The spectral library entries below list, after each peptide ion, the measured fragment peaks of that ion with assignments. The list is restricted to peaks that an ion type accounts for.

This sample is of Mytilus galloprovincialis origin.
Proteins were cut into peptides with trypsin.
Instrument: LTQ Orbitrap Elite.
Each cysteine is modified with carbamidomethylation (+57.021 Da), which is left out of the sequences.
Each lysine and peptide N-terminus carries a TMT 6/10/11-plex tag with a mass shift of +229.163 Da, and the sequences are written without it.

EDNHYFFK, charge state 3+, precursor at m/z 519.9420
110.071,999 [immonium H]
120.081,82 [immonium F]
136.076,436 [immonium Y]
224.113,13 [int. NH-CO]
230.170,230 [tag ion]
252.110,26 [int. NH]
331.216,19 [a1]
359.212,53 [b1]
376.275,240 [y1]
474.240,449 [b2]
523.344,340 [y2]
560.287,242 [a3]
571.255,28 [b3-NH3]
588.283,941 [b3]
670.412,547 [y3]
697.347,145 [a4]
708.311,81 [b4-NH3]
725.340,152 [b4]
833.476,131 [y4]
Confidence: 0.99